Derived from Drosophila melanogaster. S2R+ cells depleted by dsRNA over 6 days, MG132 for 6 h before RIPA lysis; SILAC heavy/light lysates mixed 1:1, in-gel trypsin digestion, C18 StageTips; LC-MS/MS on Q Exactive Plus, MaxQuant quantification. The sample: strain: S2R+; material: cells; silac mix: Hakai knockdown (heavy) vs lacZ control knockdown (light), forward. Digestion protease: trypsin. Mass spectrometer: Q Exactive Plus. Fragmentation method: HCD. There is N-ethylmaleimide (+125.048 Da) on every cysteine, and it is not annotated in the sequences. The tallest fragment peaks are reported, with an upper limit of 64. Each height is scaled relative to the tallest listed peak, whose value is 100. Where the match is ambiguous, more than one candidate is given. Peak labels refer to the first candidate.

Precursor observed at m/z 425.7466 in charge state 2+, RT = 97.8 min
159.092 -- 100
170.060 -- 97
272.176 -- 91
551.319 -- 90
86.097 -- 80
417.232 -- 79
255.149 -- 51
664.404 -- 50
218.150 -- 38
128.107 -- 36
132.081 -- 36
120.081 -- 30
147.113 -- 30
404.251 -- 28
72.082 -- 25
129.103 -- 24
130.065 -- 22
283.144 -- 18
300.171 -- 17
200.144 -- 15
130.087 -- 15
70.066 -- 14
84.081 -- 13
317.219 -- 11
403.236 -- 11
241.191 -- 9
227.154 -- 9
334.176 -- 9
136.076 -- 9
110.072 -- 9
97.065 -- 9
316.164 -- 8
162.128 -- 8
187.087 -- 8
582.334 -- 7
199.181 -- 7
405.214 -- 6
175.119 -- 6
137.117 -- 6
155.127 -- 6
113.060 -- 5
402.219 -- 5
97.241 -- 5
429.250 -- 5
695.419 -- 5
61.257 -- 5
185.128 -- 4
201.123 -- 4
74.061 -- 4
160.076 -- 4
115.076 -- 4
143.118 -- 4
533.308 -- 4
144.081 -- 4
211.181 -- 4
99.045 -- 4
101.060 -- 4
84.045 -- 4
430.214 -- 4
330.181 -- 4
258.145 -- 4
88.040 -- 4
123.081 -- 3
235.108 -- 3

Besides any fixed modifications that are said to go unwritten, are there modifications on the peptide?
No.

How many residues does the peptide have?
A total of 7 residues.

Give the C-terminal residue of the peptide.
Residue: lysine (K).

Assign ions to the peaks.
147.113 [y1]; 218.150 [y2]; 317.219 [y3]; 404.251 [y4]; 551.319 [y5]; 664.404 [y6]; 300.171 [b2]; 129.103 [y1-H2O]; 130.087 [y1-NH3]; 201.123 [y2-NH3]; 533.308 [y5-H2O]; 272.176 [a2]; 417.232 [prec-NH3++]; 235.108 [internal FS]; 258.145 [internal SVA]; 316.164 [internal FSV-H2O]; 334.176 [internal FSV]; 405.214 [internal FSVA]; 72.082 [imm. V]; 84.081 [imm. K-NH3]; 86.097 [imm. L/I]; 120.081 [imm. F]; 159.092 [imm. W]

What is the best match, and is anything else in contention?
WLFSVAK
Confidence in the match: 0.99